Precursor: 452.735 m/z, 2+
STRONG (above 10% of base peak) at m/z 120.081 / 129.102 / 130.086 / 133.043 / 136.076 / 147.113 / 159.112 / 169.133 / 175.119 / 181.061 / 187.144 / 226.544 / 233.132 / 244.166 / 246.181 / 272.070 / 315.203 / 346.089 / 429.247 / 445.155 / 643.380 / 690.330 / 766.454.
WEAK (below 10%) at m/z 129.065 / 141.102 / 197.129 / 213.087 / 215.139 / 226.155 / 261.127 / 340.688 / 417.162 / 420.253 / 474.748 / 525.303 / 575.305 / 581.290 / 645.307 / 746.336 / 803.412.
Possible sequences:
1) TLDDDVVK 0.99
Mods: none | Explained intensity: 45% | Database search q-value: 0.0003 | From protein: Pyruvate synthase subunit PorA (Ferpe_1201, H9UCP6) | Location: 181-188 | Specificity: one end was not made by the enzyme | Residues whose order the peaks leave open: D4-V6
Labelled peaks: y1 = 147.113 | y2 = 246.181 | y5 = 575.305 | y6 = 690.330 | y7 = 803.412 | b2 = 215.139 | y1-H2O = 129.102 | y1-NH3 = 130.086 | b2-H2O = 197.129 | a2 = 187.144 | DDD internal = 346.089 | DDDV internal = 445.155

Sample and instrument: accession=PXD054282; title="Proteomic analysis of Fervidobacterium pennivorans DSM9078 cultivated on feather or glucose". The analysed material came from Fervidobacterium pennivorans DSM 9078. Conditions of this sample: strain: DSM 9078; genome: CP003260. Digest: trypsin. Source instrument: Orbitrap Exploris 480.